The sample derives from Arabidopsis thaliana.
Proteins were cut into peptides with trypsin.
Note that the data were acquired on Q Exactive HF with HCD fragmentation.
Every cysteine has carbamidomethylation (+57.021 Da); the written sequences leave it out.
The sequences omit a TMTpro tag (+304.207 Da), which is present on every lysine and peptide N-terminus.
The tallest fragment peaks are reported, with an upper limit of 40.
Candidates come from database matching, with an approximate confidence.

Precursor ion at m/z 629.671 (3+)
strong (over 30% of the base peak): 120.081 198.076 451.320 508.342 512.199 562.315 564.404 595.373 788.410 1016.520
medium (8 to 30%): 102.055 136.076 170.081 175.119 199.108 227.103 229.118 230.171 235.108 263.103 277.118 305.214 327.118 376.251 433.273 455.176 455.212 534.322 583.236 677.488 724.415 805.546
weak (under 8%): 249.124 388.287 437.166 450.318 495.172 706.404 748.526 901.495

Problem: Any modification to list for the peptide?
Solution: No, nothing to report.

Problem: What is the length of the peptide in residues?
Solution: It has 12 residues.

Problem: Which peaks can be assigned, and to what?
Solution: 451.320 y1, 508.342 y2, 595.373 y3, 724.415 y4, 376.251 b1, 433.273 b2, 562.315 b3, 788.410 b5, 901.495 b6, 1016.520 b7, 706.404 y4-H2O, 534.322 a3, 199.108 int(EP-CO), 227.103 int(EP), 229.118 int(LD), 235.108 int(DF-CO), 249.124 int(FE-CO), 263.103 int(DF), 277.118 int(FE), 455.212 int(PELD), 102.055 imm. E, 120.081 imm. F, 305.214 intact tag

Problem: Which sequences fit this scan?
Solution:
1) AGEPELDFESGK (near certain, 99%)

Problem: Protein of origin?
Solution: Probable rRNA-processing protein EBP2 homolog (EBP2, Q9LUJ5), residues 204 to 215; the same sequence is also encoded elsewhere (other genes: 1).

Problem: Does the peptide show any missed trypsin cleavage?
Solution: No missed cleavages.

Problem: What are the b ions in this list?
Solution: b1, b2, b3, b5, b6 and b7.

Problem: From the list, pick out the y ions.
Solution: y1, y2, y3 and y4.